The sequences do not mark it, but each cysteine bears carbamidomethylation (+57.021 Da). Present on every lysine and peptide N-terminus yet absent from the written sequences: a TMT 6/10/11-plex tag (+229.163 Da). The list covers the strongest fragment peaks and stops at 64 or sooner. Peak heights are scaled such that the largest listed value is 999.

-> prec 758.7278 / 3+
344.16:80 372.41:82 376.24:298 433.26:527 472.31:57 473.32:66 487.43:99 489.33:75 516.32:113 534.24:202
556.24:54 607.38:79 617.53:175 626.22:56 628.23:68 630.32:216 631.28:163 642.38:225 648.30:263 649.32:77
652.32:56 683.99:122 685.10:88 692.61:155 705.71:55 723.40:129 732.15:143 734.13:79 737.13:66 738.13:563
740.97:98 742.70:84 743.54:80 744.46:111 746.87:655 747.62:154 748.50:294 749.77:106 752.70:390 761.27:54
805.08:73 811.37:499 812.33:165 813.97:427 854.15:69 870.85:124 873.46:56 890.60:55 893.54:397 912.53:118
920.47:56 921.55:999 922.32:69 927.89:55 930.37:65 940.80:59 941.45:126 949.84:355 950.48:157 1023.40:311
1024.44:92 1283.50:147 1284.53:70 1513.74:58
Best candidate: EFTGFPDPYTELNTGK [0.99]
Monoisotopic mass: 2273.1622 Da
Precursor mass error: -0.3 ppm
Backbone bonds with an ion: 10 of 15
Protein: Dysferlin (DYSF, O75923)
Location: 531-546
Order not fixed by the main ion series: E1-T3, G4-F5, P6-D7, P8-Y9
Fragment ions:
344.16:80[none] 372.41:82[none] 376.24:298[y1] 433.26:527[y2] 472.31:57[none] 473.32:66[none] 487.43:99[none] 489.33:75[none] 516.32:113[y3-H2O] 534.24:202[y3]
556.24:54[none] 607.38:79[b3] 617.53:175[none] 626.22:56[y9^2+] 628.23:68[none] 630.32:216[y4-H2O] 631.28:163[none] 642.38:225[b9^2+] 648.30:263[y4] 649.32:77[y4 isotope]
652.32:56[none] 683.99:122[y10^2+ or b10-H2O^2+] 685.10:88[none] 692.61:155[b10^2+] 705.71:55[none] 723.40:129[y11-H2O^2+] 732.15:143[y11^2+] 734.13:79[none] 737.13:66[none] 738.13:563[none]
740.97:98[none] 742.70:84[none] 743.54:80[none] 744.46:111[y5-NH3] 746.87:655[none] 747.62:154[none] 748.50:294[b11-H2O^2+] 749.77:106[none] 752.70:390[prec-H2O^3+] 761.27:54[y5]
805.08:73[none] 811.37:499[b5] 812.33:165[b5 isotope] 813.97:427[b12^2+] 854.15:69[none] 870.85:124[b13^2+] 873.46:56[y6-NH3] 890.60:55[none] 893.54:397[none] 912.53:118[b14-H2O^2+]
920.47:56[none] 921.55:999[b14^2+] 922.32:69[none] 927.89:55[none] 930.37:65[none] 940.80:59[b15-H2O^2+] 941.45:126[none] 949.84:355[b15^2+] 950.48:157[none] 1023.40:311[b7]
1024.44:92[b7 isotope] 1283.50:147[b9] 1284.53:70[b9 isotope] 1513.74:58[b11]

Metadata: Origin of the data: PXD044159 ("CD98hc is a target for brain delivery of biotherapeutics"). Sample origin: Homo sapiens. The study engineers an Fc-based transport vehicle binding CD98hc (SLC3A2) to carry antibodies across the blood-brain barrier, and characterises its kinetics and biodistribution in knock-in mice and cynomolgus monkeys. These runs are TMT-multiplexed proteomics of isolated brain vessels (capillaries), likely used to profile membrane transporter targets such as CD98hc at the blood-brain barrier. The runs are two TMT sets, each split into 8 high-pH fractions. Digestion was done with trypsin. The fragmentation method was CID, and the measurements were made on Orbitrap Fusion. Fragment masses are of low resolution, good to about 0.5 m/z.